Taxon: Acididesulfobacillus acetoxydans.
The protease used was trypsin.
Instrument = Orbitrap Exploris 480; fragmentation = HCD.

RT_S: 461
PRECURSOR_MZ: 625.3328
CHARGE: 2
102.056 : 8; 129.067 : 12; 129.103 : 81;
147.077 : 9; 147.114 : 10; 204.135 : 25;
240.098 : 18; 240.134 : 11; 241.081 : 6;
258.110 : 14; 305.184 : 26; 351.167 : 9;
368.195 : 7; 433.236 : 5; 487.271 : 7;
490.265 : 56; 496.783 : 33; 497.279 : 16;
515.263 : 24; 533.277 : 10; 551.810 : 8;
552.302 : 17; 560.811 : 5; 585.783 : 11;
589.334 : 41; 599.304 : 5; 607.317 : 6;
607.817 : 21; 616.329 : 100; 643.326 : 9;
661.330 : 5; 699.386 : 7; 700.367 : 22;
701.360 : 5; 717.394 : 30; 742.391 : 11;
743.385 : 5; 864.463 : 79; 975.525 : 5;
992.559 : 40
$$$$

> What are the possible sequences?
- EQKFQVGQTGK - 99%

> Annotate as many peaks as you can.
102.056	a_1
129.103	y_1-H2O
147.114	y_1
204.135	y_2
240.098	b_2-H2O
241.081	b_2-NH3
258.110	b_2
305.184	y_3
368.195	b_3-H2O
490.265	y_5
496.783	y_9++
515.263	b_4-H2O
533.277	b_4
551.810	y_10-H2O++
552.302	y_10-NH3++
560.811	y_10++
589.334	y_6
616.329	prec-H2O++
643.326	b_5-H2O
661.330	b_5
699.386	y_7-H2O
700.367	y_7-NH3
717.394	y_7
742.391	b_6-H2O
864.463	y_8
975.525	y_9-NH3
992.559	y_9

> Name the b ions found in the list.
b2, b4 and b5.

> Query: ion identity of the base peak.
The ion prec-H2O++ gives the peak at m/z 616.329; it corresponds to the whole peptide after loss of water.

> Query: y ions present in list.
y1, y2, y3, y5, y6, y7, y8, y9 and y10.